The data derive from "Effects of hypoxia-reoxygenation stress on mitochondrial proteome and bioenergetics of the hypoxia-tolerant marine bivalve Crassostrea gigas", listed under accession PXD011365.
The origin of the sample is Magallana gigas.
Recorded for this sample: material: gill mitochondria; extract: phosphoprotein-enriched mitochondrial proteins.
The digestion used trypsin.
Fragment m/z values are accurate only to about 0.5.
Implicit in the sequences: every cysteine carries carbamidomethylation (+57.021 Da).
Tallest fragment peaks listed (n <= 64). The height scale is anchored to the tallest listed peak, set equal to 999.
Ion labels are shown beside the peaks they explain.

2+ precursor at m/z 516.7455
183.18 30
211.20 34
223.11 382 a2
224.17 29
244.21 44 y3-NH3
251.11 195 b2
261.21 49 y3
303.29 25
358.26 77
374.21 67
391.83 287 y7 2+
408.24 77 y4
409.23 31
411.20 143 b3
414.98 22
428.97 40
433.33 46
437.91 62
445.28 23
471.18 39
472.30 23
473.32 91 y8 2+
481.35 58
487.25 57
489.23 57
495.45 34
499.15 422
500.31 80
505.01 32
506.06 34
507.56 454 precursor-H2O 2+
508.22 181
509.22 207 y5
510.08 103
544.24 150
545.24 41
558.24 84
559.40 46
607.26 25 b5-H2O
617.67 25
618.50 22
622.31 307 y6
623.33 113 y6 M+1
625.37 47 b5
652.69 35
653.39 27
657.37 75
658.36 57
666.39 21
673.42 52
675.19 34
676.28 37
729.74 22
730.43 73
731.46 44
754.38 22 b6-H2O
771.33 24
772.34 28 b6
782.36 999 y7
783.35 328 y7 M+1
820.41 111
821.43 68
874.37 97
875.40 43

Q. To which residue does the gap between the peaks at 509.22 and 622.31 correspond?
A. Delta = 113.09; match: leucine or isoleucine (L/I) (residue mass 113.08).

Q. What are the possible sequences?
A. SYCLTFGGK
Confidence in the match: confident, 99%
Also possible: none

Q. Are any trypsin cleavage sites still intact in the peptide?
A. It has none.

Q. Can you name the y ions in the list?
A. y3, y4, y5, y6, y7 and y8.

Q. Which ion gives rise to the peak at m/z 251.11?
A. mz=251.11; ion=b2; description=the first 2 residues (SY), charge 1+

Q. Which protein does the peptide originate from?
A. Methylcrotonoyl-CoA carboxylase subunit alpha, mitochondrial (CGI_10023847, K1RSA6), residues 1313 to 1321; the same sequence is also encoded elsewhere (other genes: 2).